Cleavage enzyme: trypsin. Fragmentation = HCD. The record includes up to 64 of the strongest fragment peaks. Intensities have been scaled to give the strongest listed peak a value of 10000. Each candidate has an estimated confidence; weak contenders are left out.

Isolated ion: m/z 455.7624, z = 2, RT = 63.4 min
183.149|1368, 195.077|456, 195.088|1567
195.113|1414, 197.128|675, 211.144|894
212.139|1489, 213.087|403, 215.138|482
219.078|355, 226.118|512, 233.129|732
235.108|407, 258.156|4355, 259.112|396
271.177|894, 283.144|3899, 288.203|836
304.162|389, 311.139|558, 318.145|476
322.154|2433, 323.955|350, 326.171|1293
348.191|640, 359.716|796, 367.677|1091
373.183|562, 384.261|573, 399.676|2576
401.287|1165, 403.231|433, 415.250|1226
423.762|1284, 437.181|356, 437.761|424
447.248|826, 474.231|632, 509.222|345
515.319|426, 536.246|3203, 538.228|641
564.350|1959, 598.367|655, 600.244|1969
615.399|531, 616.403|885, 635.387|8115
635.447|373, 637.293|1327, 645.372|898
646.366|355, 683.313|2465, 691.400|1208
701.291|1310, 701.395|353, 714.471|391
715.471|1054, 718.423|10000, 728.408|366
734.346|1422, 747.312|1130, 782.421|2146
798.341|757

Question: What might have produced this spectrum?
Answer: KM[Oxidation]AYLIR (confidence 0.99)

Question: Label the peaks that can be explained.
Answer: 288.203 is y2, 401.287 is y3, 564.350 is y4, 635.387 is y5, 782.421 is y6, 271.177 is y2-17, 384.261 is y3-17, 718.423 is y6-64, 212.139 is b2-64, 259.112 is b2-17, 423.762 is prec-64^2+, 447.248 is prec-17^2+, 348.191 is internal-AYL

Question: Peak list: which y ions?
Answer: y2, y3, y4, y5 and y6.

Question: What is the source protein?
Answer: Small ribosomal subunit protein bS6 (rpsF, Q8KAM1), residues 50 to 56.